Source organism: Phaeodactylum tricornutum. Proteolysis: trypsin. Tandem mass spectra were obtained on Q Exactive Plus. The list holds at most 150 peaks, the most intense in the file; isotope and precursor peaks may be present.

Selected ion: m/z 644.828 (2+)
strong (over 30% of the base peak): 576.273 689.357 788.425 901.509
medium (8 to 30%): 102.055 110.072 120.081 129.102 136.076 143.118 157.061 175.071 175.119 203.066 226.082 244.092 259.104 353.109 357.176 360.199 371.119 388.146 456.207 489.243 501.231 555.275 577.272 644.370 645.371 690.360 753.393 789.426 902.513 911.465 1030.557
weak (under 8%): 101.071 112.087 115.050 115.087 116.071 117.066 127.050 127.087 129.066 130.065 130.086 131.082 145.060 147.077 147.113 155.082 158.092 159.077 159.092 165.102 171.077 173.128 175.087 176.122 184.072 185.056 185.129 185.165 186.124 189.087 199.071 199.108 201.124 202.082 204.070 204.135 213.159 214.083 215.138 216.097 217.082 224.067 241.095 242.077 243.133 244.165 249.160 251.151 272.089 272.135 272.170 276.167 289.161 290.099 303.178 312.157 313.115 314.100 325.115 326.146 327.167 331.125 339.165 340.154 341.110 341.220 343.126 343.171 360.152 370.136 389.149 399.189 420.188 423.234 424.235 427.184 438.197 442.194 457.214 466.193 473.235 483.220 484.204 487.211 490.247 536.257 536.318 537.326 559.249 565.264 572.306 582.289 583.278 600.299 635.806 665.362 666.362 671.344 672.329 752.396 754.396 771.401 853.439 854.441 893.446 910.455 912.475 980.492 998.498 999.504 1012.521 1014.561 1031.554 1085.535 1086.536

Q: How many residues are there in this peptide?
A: It contains 12 residues.

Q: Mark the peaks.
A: {"102.06": "immonium E", "112.09": "immonium R-NH3", "117.07": "a(2)", "127.05": "b(2)-H2O", "145.06": "b(2)", "158.09": "y(1)-NH3", "173.13": "int(LS-CO)", "175.12": "y(1)", "176.12": "y(1) M+1", "184.07": "int(SN-H2O)", "185.17": "int(LV-CO)", "189.09": "int(SE-CO)", "199.07": "int(SE-H2O)", "201.12": "int(LS)", "202.08": "int(SN)", "213.16": "int(LV)", "215.14": "int(EL-CO)", "216.10": "int(NE-CO)", "217.08": "int(SE)", "226.08": "int(NE-H2O)", "241.10": "b(3)-H2O", "242.08": "b(3)-NH3", "243.13": "int(EL)", "244.09": "int(NE)", "259.10": "b(3)", "272.14": "y(2)-NH3", "289.16": "y(2)", "313.12": "int(SNE-H2O)", "331.13": "int(SNE)", "339.17": "int(NEL-H2O)", "343.17": "y(3)-NH3", "357.18": "int(NEL)", "360.15": "a(4)", "360.20": "y(3)", "370.14": "b(4)-H2O", "371.12": "b(4)-NH3", "388.15": "b(4)", "389.15": "b(4) M+1", "473.24": "a(5)", "483.22": "b(5)-H2O", "484.20": "b(5)-NH3", "489.24": "y(4)", "490.25": "y(4) M+1", "501.23": "b(5)", "559.25": "y(5)-NH3", "572.31": "a(6)", "576.27": "y(5)", "577.27": "y(5) M+1", "582.29": "b(6)-H2O", "600.30": "b(6)", "671.34": "y(6)-H2O", "672.33": "y(6)-NH3", "689.36": "y(6)", "690.36": "y(6) M+1", "771.40": "y(7)-NH3", "788.43": "y(7)", "789.43": "y(7) M+1", "901.51": "y(8)", "902.51": "y(8) M+1", "1030.56": "y(9)", "1031.55": "y(9) M+1"}

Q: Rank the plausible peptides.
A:
#1 GSNELVLSEANR, probability 99%

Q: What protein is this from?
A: T-complex protein 1 subunit delta (PTTT1_LOCUS32567, A0A8J9TGA2), residues 354 to 365.

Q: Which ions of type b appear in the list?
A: b2, b3, b4, b5 and b6.

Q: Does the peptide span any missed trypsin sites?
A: Missed cleavages: none.